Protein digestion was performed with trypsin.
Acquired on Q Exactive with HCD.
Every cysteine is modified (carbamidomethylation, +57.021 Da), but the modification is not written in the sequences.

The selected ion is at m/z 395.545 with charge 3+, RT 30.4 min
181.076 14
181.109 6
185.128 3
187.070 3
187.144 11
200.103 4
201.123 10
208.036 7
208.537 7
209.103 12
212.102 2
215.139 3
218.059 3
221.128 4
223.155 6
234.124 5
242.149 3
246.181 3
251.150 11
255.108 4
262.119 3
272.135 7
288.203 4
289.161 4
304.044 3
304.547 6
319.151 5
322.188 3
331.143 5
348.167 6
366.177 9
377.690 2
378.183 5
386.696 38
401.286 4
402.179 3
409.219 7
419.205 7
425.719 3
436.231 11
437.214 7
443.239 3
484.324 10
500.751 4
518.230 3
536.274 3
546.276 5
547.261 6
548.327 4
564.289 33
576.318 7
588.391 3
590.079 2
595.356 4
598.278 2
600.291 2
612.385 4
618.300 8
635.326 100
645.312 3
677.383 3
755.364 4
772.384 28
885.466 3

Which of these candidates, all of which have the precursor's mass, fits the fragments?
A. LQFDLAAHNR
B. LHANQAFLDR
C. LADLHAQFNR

C - LADLHAQFNR. The matched b and y ions number 3 for A, 6 for B and 11 for C.

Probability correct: 0.99
Ion assignments: 289.161 y2; 436.231 y3; 564.289 y4; 635.326 y5; 772.384 y6; 386.696 y6++; 885.466 y7; 443.239 y7++; 500.751 y8++; 536.274 y9++; 185.128 b2; 272.135 y2-NH3; 419.205 y3-NH3; 546.276 y4-H2O; 547.261 y4-NH3; 618.300 y5-NH3; 755.364 y6-NH3; 378.183 y6-NH3++; 181.109 int(HA-CO); 187.070 int(AD); 200.103 int(AQ); 209.103 int(HA); 223.155 int(LH-CO); 234.124 int(FN-CO); 251.150 int(LH); 262.119 int(FN); 322.188 int(LHA); 366.177 int(DLH); 437.214 int(ADLH)